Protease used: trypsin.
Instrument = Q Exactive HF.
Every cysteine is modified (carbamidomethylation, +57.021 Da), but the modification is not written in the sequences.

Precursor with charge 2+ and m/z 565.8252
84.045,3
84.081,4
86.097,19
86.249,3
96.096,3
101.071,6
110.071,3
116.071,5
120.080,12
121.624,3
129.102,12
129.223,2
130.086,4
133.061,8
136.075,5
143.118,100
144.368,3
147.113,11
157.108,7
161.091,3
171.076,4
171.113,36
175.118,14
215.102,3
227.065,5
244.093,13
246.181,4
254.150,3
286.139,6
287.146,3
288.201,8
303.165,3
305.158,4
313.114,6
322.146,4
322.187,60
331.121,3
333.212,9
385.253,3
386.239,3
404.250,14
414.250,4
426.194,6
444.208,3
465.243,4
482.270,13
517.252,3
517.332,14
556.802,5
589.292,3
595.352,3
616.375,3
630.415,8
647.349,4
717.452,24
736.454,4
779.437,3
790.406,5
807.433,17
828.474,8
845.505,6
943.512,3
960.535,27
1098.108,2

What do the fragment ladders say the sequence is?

Precursor: m/z 565.8252; charge: 2+; neutral mass: 1129.636 Da.

From a start of water plus a proton (19.018), the y ions read from the C-terminal end:
y1 147.113: +128.095 = K
y2 246.181: +99.068 = V
y3 333.212: +87.031 = S
y4 404.250: +71.038 = A
y5 517.332: +113.082 = L/I
y6 630.415: +113.083 = L/I
y7 717.452: +87.037 = S
y8 845.505: +128.053 = Q
y9 960.535: +115.030 = D
Intact peptide (MH+) less the final y ion: 170.11 = a gap, perhaps A + V, or G + L/I

Take a proton (1.007) as the start and read the b series from the N-terminus:
b2 171.113: +170.106 = a gap, perhaps A + V, or G + L/I
b3 286.139: +115.026 = D

From these steps alone: <170.106>DQSLLASVK. L = Leu or Ile.

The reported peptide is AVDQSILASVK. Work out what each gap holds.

AV accounts for the 170.106 gap (calc. 170.106).
Its calculated mass is 1129.634 Da, and the precursor gives 1129.636.

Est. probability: 0.99
Interpreted peaks:
84.045  immonium Q-NH3
84.081  immonium K-NH3
86.097  immonium L/I
101.071  immonium Q
129.102  y1-H2O
130.086  y1-NH3
143.118  a2
147.113  y1
171.113  b2
215.102  internal-VD
244.093  internal-DQ
246.181  y2
286.139  b3
333.212  y3
386.239  y4-H2O
404.250  y4
414.250  y8-H2O++
444.208  internal-DQSI
517.332  y5
630.415  y6
717.452  y7
828.474  y8-NH3
845.505  y8
943.512  y9-NH3
960.535  y9